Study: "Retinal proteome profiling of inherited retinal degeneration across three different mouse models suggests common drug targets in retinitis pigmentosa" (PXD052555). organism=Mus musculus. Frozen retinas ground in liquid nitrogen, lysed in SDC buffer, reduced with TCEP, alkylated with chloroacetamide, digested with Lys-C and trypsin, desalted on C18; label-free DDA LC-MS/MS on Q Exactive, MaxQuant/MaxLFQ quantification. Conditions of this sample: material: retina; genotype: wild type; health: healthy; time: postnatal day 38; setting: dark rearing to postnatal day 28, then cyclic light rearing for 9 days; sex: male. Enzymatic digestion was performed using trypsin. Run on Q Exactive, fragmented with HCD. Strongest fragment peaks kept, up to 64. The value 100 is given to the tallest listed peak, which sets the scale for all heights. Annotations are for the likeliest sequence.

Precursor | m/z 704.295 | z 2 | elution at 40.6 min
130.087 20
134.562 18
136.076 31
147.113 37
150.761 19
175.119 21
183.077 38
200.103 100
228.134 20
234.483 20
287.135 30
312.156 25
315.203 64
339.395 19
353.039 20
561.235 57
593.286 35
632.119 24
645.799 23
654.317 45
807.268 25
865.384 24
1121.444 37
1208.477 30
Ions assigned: [(147.113, "y1"), (315.203, "y3"), (561.235, "y10(2+)"), (200.103, "b2"), (287.135, "b3"), (130.087, "y1-NH3"), (183.077, "b2-NH3")]
Peptide: AQSPC(cam)FGDDDPAK (good, 90%)
PTMs: carbamidomethylation on C5
Calculated monoisotopic mass: 1406.5772 Da
Bond coverage: 4 of 12
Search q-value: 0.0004
Source protein: Secernin-1 (Scrn1, Q9CZC8)
Protein positions: 320-332
Taxon: Mus musculus
Neutral mass: 1406.575 Da